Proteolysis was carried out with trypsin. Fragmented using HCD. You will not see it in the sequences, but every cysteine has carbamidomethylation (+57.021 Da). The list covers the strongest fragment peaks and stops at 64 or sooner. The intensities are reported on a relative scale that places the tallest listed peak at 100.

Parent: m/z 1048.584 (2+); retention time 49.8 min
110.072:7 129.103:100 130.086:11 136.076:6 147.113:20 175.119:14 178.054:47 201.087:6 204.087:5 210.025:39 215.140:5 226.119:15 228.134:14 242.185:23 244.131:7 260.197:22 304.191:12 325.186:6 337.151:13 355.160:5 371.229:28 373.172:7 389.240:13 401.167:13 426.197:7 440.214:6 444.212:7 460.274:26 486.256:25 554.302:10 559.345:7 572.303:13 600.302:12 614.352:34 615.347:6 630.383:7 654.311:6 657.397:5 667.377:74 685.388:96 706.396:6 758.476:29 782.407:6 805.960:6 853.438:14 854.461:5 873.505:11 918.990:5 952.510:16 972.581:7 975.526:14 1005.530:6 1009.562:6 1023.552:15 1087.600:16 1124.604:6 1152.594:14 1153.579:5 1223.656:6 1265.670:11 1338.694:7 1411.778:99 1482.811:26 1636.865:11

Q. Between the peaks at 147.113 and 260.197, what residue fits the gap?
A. The gap amounts to 113.084; the matching residue is leucine or isoleucine (L/I) at residue mass 113.084.

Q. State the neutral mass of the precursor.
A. In daltons, 2095.153, from (m/z − 1.00728) × 2.

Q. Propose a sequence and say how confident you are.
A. {"LKEDKAPQVDVDKAVAELK": "firm, 99%"}

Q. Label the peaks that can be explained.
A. 129.103 -> y1-18; 1411.778 -> y13; 685.388 -> b6; 667.377 -> b6-18; 614.352 -> b5; 758.476 -> y7; 371.229 -> b3; 1482.811 -> y14; 460.274 -> y4; 486.256 -> b4; 242.185 -> b2; 260.197 -> y2; 147.113 -> y1; 1087.600 -> y10; 226.119 -> int. PQ; 228.134 -> int. QV; 975.526 -> b18^2; 389.240 -> y3; 130.086 -> y1-17; 873.505 -> y8; 244.131 -> int. DK; 972.581 -> y9; 1338.694 -> b12; 559.345 -> y5; 373.172 -> int. KED; 444.212 -> int. EDKA; 630.383 -> y6; 1124.604 -> b10; 201.087 -> int. AE; 706.396 -> y13^2; 1009.562 -> b9; 654.311 -> int. PQVDVD; 440.214 -> int. PQVD; 325.186 -> int. PQV; 805.960 -> y15^2; 1223.656 -> b11; 854.461 -> b16^2; 657.397 -> a6; 355.160 -> int. KED-18; 918.990 -> b17^2